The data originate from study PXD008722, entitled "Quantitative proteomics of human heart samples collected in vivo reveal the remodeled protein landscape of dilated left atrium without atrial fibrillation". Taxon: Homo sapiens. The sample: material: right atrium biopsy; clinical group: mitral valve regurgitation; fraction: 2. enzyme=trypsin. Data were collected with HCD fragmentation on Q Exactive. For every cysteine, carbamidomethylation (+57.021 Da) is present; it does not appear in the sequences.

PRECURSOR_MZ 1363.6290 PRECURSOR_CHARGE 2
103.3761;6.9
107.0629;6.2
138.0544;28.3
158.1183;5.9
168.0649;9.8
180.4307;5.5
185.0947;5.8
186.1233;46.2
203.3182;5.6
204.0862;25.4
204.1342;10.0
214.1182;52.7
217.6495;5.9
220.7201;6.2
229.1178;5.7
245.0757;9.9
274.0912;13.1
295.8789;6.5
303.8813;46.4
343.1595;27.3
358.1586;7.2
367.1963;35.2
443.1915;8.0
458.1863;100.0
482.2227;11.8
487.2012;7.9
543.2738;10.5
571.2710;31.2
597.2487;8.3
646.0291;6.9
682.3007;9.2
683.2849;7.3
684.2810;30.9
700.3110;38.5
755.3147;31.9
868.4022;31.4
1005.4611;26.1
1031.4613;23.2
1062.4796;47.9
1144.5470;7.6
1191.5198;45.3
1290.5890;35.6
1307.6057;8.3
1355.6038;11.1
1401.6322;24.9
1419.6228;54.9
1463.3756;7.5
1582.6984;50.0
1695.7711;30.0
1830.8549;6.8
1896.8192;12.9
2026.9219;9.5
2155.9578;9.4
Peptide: NVEDIELW(diox)LYEVEGHLASDDYGK
Reliability: 0.90
Runners-up: nothing close
Formula: C121H176N28O44
Calculated monoisotopic mass: 2725.2395 Da
Error: +1.4 ppm
Protein match: Spectrin alpha chain, non-erythrocytic 1 (SPTAN1, Q13813)
Protein positions: 686-708
Stretches of unproven order: N1-V2, L7-W8, G22-K23
Fragment annotation: 186.12 a2; 204.13 y2; 214.12 b2; 229.12 internal-VE; 245.08 internal-ED; 343.16 b3; 358.16 internal-EDI; 367.20 y3; 458.19 b4; 482.22 y4; 487.20 internal-EDIE; 543.27 a5; 571.27 b5; 597.25 y5; 682.30 b6-H2O; 683.28 b6-NH3; 684.28 y6; 700.31 b6; 755.31 y7; 868.40 y8; 1005.46 y9; 1031.46 b8; 1062.48 y10; 1144.55 b9; 1191.52 y11; 1290.59 y12; 1307.61 b10; 1401.63 y13-H2O; 1419.62 y13; 1582.70 y14; 1695.77 y15; 1896.82 y16-NH3; 2026.92 y17; 2155.96 y18